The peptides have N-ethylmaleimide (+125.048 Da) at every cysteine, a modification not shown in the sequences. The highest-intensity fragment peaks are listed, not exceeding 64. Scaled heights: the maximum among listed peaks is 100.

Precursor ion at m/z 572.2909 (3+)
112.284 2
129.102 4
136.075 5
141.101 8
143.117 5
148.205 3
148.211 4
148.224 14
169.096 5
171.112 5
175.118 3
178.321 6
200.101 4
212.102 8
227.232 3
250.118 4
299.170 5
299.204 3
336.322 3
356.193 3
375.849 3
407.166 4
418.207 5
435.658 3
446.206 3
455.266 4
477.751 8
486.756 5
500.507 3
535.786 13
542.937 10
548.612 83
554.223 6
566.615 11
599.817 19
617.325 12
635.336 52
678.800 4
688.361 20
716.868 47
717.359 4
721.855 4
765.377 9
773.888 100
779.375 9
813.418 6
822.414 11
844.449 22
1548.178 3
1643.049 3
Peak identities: 175.118 [y1 +R], 813.418 [y7], 535.786 [y9++ +TR], 599.817 [y10++ +Q], 635.336 [y11++ +A], 716.868 [y12++ +Y], 773.888 [y13++ +N], 822.414 [y14++ +P], 548.612 [y14+++], 169.096 [b2 +AP], 446.206 [b4 +NY], 765.377 [y13-NH3++], 141.101 [a2], 418.207 [a4], 566.615 [parent-NH3+++], 200.101 [int AQ], 212.102 [int PN], 299.170 [int VQA], 136.075 [imm. Y]
Suggested sequence: APNYAQTRPENVQAR (0.99)
Modified residues: none | Formula: C72H115N25O24 | Precursor mass error: -2.2 ppm | Intensity explained: 68% | Specificity: one end was not made by the enzyme | Residues the ladder does not order: T7-R8, P9-A14

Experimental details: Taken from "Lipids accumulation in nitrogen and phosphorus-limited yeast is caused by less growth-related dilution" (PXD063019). The study's record names Yarrowia lipolytica and Rhodotorula toruloides. Recorded for this sample: strain: IFO0880; material: cells; method: label-free data-dependent acquisition, Orbitrap Fusion Lumos. Enzyme used for proteolysis: trypsin. Fragmented by HCD.